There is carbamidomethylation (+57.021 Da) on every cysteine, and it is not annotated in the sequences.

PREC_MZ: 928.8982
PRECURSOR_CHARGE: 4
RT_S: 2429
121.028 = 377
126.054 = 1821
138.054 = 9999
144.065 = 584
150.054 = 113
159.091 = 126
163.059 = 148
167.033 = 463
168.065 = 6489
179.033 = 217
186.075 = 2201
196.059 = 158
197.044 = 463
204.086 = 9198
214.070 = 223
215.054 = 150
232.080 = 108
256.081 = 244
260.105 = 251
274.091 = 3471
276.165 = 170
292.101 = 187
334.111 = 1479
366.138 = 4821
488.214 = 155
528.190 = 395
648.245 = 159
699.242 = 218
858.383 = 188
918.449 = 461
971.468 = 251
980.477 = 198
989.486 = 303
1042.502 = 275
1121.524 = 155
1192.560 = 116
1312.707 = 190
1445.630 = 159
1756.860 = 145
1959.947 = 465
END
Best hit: VCLDCPLLAPLN(HexNAc5Hex4NeuAc1)DTR selected as M+1, probable
Modified residues: an N-glycan of composition HexNAc5Hex4NeuAc1 on N12 | Formula: C149H247N27O77S2 | Calculated monoisotopic mass: 3710.5684 Da | Matched intensity: 84% | Bonds covered: 7 of 14 | From protein: Alpha-2-HS-glycoprotein (AHSG, A0A5F5Q0V8) | Location: 144-158 | Organism: Equus caballus
Identified fragments:
| m/z | ion |
|---|---|
| 138.05 | HexNAc fragment |
| 144.07 | HexNAc fragment |
| 168.07 | HexNAc-2H2O |
| 186.08 | HexNAc-H2O |
| 204.09 | HexNAc |
| 260.11 | b2 |
| 274.09 | NeuAc-H2O |
| 276.17 | y2 |
| 292.10 | NeuAc |
| 366.14 | HexHexNAc |
| 488.21 | b4 |
| 528.19 | Hex2HexNAc |
| 648.25 | b5 |
| 858.38 | b7 |
| 971.47 | b8 |
| 980.48 | Y1++ |
| 1042.50 | b9 |
| 1756.86 | Y0 |
| 1959.95 | Y1 |

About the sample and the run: Source species: Equus caballus. 50 µg of each product digested by modified FASP (3K MWCO filter, DTT reduction, iodoacetamide alkylation) with trypsin or GluC for 16 h, C18 ZipTip desalting; LC-MS/MS on Q Exactive. Recorded for this sample: material: pregnant mare serum gonadotropin product; product: company A. The peptides result from digestion with trypsin. For these measurements the instrument was Q Exactive.